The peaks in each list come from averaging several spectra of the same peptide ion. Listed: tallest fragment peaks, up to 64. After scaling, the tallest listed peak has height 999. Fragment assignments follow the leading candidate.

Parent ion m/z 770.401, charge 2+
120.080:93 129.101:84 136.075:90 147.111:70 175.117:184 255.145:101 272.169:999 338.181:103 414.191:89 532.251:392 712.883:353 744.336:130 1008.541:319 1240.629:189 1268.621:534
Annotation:
y1 175.117
y2 272.169
y4 532.251
y6 744.336
y10 1240.629
y12²⁺ 712.883
b4 414.191
b9 1008.541
b11 1268.621
y2-NH3 255.145
Top candidate: DALNILRPDMEPR
Estimated probability: 99%
Mods: none
Elemental formula: C65H110N20O21S
Theoretical neutral mass: 1538.7875 Da
Intensity explained: 88%
Bonds covered: 7 of 12
From protein: Cysteine--tRNA ligase (cysS, P21888)
Species: Escherichia coli
Order not shown by the fragments: A2-L3, I5-R7, P8-D9, M10-E11

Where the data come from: Taxon: Escherichia coli. How were the ions fragmented? By HCD.